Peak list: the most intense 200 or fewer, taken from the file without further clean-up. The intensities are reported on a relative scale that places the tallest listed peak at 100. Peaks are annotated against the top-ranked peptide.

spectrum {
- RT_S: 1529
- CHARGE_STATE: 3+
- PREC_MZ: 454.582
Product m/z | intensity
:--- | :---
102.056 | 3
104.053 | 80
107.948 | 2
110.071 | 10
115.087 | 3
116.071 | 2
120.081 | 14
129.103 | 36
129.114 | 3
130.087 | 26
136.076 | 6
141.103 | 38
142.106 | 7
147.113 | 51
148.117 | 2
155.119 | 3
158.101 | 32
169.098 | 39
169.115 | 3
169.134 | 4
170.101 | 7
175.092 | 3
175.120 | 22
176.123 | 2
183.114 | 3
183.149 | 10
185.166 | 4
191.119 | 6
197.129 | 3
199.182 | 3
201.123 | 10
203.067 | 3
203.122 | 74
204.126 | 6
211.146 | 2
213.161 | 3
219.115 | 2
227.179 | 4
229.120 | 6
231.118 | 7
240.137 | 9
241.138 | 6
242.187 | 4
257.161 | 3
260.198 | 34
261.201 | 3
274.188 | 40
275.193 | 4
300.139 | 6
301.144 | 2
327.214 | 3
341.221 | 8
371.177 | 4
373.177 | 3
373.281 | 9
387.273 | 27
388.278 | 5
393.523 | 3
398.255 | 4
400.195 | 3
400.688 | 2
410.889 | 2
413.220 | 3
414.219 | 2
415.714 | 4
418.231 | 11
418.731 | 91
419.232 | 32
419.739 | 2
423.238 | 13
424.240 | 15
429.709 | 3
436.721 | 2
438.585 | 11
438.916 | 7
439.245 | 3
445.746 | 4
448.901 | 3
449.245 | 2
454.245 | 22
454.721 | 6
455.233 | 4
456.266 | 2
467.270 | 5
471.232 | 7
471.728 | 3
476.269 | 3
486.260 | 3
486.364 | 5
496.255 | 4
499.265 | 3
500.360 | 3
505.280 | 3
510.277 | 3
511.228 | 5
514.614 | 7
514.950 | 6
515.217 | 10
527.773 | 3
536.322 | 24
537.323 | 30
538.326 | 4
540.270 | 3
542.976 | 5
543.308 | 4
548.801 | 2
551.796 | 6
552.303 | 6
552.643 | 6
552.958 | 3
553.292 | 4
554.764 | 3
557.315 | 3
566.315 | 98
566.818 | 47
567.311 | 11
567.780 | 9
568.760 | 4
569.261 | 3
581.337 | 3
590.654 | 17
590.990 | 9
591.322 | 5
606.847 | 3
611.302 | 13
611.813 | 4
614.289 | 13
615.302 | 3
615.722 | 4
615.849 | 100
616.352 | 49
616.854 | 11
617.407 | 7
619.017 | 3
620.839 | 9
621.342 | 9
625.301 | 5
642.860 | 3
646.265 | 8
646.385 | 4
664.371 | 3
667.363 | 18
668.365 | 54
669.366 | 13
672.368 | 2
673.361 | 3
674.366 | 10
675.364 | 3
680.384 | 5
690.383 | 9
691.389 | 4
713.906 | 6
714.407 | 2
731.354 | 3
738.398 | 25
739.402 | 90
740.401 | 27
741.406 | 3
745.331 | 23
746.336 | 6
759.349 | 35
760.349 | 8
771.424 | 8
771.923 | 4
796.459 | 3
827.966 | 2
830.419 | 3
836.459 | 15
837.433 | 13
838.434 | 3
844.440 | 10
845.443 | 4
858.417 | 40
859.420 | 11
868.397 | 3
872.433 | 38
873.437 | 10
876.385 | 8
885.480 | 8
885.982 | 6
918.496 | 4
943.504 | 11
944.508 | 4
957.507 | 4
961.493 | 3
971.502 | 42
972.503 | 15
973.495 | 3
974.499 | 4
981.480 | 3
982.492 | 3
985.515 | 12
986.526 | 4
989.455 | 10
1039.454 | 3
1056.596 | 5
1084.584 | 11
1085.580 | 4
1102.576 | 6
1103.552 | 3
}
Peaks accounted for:
- 147.113: y1 +K
- 260.198: y2 +I
- 373.281: y3 +I
- 486.364: y4 +L
- 617.407: y5 +M
- 424.240: y7 2+ +DD
- 918.496: y8 +A
- 566.315: y10 2+ +GR
- 615.849: y11 2+ +V
- 231.118: b2 +MV
- 745.331: b7
- 876.385: b8 +M
- 989.455: b9 +L
- 129.103: y1-H2O
- 130.087: y1-NH3
- 242.187: y2-H2O
- 1056.596: y9-H2O
- 557.315: y10-H2O 2+
- 606.847: y11-H2O 2+
- 203.122: a2
- 448.901: prec-NH3 3+
- 400.195: int. GRAD
- 104.053: imm(M)
- 129.114: imm(R)
- 148.117: y1 isotope
- 204.126: a2 isotope
- 261.201: y2 isotope
- 566.818: y10 2+ isotope
- 616.352: y11 2+ isotope
- 616.854: y11 2+ 2nd isotope
- 746.336: b7 isotope
Call: MVGRADDMLIIK (99%)
Monoisotopic mass: 1360.7207 Da
Share of listed intensity explained: 32%
Cleavages seen: 9 of 11
Source protein: Phenylacetate-coenzyme A ligase (paaK-3, Q727W9)
Species: Nitratidesulfovibrio vulgaris
Probably mixed in: RLGAFEYHKKPVDIDILVR, charge 5, m/z 454.66; its peaks: y1 175.120, y2 274.188, b3 327.214, y3 387.273, b4 398.255, y4 500.360, b6 674.366, b7 837.433, b9 1102.576

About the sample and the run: Organisms in this study: Nitratidesulfovibrio vulgaris str. Hildenborough and Methanococcus maripaludis S2. Proteins were proteolysed with trypsin. Acquisition details: instrument Orbitrap Exploris 480, fragmentation HCD.